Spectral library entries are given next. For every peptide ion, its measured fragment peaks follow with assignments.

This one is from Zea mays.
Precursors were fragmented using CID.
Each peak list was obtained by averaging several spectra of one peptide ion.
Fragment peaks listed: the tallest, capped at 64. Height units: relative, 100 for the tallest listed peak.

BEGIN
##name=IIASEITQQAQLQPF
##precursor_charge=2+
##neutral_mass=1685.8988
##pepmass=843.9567
# M/Z	Relative (%)	ion
263.134	100	y2
298.211	8	b3
370.199	8	internal-QLQ
374.160	9	y3-NH3
391.190	7	y3
421.182	9
444.165	10
476.241	10
492.219	7
514.280	25	b5
528.283	15
547.243	7
557.255	12
571.317	11
572.220	11
588.257	12
592.811	8
613.287	9
627.364	21	b6
639.287	11
648.855	23
676.278	22
684.235	16
697.350	8
701.272	7
713.392	10
714.310	24
726.312	24
728.406	12	b7
759.392	12
763.352	9
798.399	18
800.408	13
822.326	35
823.349	20
831.423	12	y7
834.858	22
835.365	29
839.394	16
839.437	10	b8-NH3
845.909	40
846.172	20
856.464	21	b8
874.416	10
875.427	10
929.107	15
952.787	30
953.131	29
953.466	9
970.420	24
984.519	27	b9
986.458	16
986.529	15
1055.551	24	b10
1089.513	19
1099.459	24
1115.500	16
1127.558	9
1160.536	9
1183.619	21	b11
1296.704	14	b12
1299.564	12
1352.573	10
1424.765	12	b13
END
How sure: 0.99

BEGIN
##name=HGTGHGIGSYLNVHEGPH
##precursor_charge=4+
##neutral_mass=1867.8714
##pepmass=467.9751
# M/Z	Relative (%)	ion
231.609	10
245.606	8	b5^2
274.116	15	b6^2
290.109	8
310.145	15	y3
359.167	11	b8^2
393.679	16	b9-H2O^2
402.684	13	b9^2
421.175	23	y4-H2O
422.172	9	y4-H2O M+1
439.185	20	y4
449.174	13
461.211	8
464.222	7
470.222	12
475.211	12	b10-H2O^2
480.210	14	internal-NVHE
484.215	11	b10^2
490.209	15	b5
509.205	19
529.216	7	b6-H2O
537.232	7
541.258	6
547.228	24	b6
576.245	59	y5
578.226	10
579.238	14
596.238	77
598.276	11
606.325	19
613.302	6
660.312	7	b7
675.312	20	y6
677.365	20
685.295	7
691.308	20
708.289	15
709.319	100
722.373	19
771.346	9	y7-H2O
786.350	17	b9-H2O
789.350	36	y7
800.324	8
805.384	9
822.401	24
902.434	17	y8
967.419	16	b10
END
How sure: 0.99

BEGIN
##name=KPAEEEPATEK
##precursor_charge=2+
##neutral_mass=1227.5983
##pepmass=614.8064
# M/Z	Relative (%)	ion
2.000	1
6.000	1
226.149	7	b2
258.141	8	y2-H2O
297.186	5	b3
377.198	16	y3
426.228	11	b4
448.231	6	y4
527.274	12	y5-H2O
541.744	11	b10^2
545.284	64	y5
550.750	100	y10^2
555.268	10	b5
557.216	7
596.787	8
597.282	11
605.792	74	precursor-H2O^2
606.286	87	precursor-NH3^2
638.303	3
639.251	4
639.289	4
656.315	13	y6-H2O
666.300	9	b6-H2O
667.285	6	b6-NH3
674.326	18	y6
684.309	42	b6
724.302	9
785.355	6	y7-H2O
803.367	33	y7
807.339	5
824.398	6	a8
825.350	7
834.381	5	b8-H2O
852.397	23	b8
914.391	7	y8-H2O
932.406	39	y8
935.434	14	b9-H2O
953.444	27	b9
954.391	6
985.432	7	y9-H2O
1003.445	70	y9
1064.476	6	b10-H2O
1082.483	31	b10
1100.495	90	y10
END
How sure: 0.99